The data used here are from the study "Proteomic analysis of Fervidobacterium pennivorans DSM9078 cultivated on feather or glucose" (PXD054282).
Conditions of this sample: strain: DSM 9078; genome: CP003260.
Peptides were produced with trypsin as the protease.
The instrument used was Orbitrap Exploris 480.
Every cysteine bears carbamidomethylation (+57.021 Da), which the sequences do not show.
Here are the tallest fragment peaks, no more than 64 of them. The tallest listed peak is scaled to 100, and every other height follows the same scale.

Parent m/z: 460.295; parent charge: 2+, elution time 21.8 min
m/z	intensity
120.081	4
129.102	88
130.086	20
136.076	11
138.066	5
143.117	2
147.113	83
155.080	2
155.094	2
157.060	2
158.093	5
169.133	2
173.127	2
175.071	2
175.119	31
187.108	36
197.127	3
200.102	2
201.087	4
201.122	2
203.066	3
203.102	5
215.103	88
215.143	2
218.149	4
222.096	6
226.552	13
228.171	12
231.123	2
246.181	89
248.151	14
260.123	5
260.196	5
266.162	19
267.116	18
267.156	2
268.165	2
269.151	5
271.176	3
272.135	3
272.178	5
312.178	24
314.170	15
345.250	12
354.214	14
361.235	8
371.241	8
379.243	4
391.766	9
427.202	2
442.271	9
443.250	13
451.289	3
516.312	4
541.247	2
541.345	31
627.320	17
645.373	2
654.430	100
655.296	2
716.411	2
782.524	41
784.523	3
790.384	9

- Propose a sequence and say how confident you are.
  - HKLGLPVR (almost certain)

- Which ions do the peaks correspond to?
  y1-NH3 at 158.09, y1 at 175.12, b2-H2O at 248.15, b2 at 266.16, int(GLP) at 268.17, y5^2 at 271.18, y3-NH3 at 354.21, b3-H2O at 361.24, y3 at 371.24, b3 at 379.24, y7^2 at 391.77, prec-H2O^2 at 451.29, y5 at 541.35, y6 at 654.43, y7 at 782.52

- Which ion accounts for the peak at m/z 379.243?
  The ion b3 gives the peak at m/z 379.243; it corresponds to the first 3 residues (HKL), charge 1+.